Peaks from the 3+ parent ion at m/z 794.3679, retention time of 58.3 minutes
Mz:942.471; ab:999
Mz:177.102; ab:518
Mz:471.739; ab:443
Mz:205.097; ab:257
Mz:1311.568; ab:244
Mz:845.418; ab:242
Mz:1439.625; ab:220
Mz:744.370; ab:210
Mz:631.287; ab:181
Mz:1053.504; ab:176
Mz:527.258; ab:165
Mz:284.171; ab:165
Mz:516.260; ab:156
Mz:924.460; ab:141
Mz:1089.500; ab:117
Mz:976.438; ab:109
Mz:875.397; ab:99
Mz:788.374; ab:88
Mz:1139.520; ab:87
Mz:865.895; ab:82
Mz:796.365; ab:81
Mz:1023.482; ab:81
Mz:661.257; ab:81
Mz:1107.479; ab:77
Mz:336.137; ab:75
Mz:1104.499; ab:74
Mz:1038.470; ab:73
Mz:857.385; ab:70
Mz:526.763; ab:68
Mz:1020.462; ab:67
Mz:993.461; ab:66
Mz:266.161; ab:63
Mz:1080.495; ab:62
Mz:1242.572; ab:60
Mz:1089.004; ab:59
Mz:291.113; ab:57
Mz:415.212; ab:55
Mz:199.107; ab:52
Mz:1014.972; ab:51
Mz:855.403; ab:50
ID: GFMTTIHSYTGDQPTLDTMHK (confident)
Matched intensity: 87% | Organism: Paracoccus denitrificans | Measured neutral mass: 2380.082 Da
Peak assignments:
284.171 → y2
415.212 → y3
516.260 → y4
631.287 → y5
744.370 → y6
845.418 → y7
942.471 → y8
471.739 → y8++
1242.572 → y11
865.895 → y15++
1023.482 → y18++
1089.004 → y19++
205.097 → b2
336.137 → b3
788.374 → b7
1038.470 → b9
1139.520 → b10
1311.568 → b12
1439.625 → b13
266.161 → y2-H2O
924.460 → y8-H2O
1053.504 → y9-NH3
526.763 → y9-H2O++
527.258 → y9-NH3++
1014.972 → y18-NH3++
1080.495 → y19-NH3++
1020.462 → b9-H2O
177.102 → a2
199.107 → int(PT)
1089.500 → y19++ isotope

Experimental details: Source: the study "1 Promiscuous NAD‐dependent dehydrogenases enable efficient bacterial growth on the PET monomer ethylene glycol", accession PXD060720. Source organism: Paracoccus denitrificans SD1. Peptides were generated by digestion with trypsin. Instrument and fragmentation method: Orbitrap Exploris 480, HCD.